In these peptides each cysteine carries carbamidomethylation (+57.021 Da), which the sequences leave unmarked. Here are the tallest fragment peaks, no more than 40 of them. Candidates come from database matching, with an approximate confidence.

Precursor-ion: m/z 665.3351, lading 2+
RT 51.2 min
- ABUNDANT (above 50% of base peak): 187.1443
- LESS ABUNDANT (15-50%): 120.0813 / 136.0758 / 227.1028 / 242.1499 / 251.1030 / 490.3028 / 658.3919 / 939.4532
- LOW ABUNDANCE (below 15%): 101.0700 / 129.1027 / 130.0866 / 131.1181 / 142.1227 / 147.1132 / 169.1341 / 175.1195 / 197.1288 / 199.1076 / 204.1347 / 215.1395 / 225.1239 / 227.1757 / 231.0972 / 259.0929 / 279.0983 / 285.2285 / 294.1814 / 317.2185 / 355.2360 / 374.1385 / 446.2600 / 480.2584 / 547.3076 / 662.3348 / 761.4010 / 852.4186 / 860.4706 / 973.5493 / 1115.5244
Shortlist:
  TIEEFYTELGK (0.99)
Calculated monoisotopic mass: 1328.6500 Da
Mass error: +4.2 ppm
Explained intensity: 46%
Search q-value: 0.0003
Identified fragments:
147.1132 → y1
204.1347 → y2
317.2185 → y3
446.2600 → y4
547.3076 → y5
1115.5244 → y9
215.1395 → b2
129.1027 → y1-H2O
130.0866 → y1-NH3
197.1288 → b2-H2O
187.1443 → a2
231.0972 → internal TE
259.0929 → internal EE
120.0813 → Imm-F
136.0758 → Imm-Y
Likely co-fragmented peptide: LQILVVSEGIEK [z=2] - b2 242.1499, b3 355.2360, y6 662.3348, y7 761.4010, y8 860.4706

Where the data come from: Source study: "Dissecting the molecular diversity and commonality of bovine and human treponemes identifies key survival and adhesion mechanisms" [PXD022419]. For digestion, trypsin was used. Instrument of acquisition: Q Exactive.